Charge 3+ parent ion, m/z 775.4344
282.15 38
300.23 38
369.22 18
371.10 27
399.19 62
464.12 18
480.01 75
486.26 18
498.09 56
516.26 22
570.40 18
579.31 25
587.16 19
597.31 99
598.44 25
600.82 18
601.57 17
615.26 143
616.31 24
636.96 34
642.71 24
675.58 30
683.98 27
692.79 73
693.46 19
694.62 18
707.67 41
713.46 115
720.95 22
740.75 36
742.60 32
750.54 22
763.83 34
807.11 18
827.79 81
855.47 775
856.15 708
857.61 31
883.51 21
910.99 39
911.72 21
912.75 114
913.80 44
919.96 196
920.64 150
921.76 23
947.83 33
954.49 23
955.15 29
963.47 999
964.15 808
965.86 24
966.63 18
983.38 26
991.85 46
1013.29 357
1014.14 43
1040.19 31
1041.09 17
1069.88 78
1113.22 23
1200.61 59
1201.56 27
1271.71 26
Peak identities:
y11: 1200.61
y12 +A: 1271.71
y13^2+ +I: 692.79
y14^2+ +D: 750.54
y16^2+ +PL: 855.47
y18^2+ +SE: 963.47
y19^2+ +V: 1013.29
y20^3+ +L: 713.46
y21^2+ +S: 1113.22
b3 +VSL: 300.23
b5 +VS: 486.26
b6 +E: 615.26
b3-H2O: 282.15
b6-H2O: 597.31
y17^2+ or b18^2+: 919.96
b6-H2O isotope: 598.44
b6 isotope: 616.31
y11 isotope: 1201.56
Sequence: VSLVSEPLDIAPGVTIMDALKR 99%
Calculated mass: 2323.2821 Da
Error: -0.3 ppm
Intensity explained: 49%
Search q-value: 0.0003
Order not fixed by the main ion series: P7-L8, P12-R22

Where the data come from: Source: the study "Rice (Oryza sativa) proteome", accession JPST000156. Sample organism: Oryza sativa. The sample: material: undifferentiated cultured cells; extract: tryptic digest. The protease here was trypsin. Measured on LTQ Orbitrap. Fragment m/z values are accurate only to about 0.5.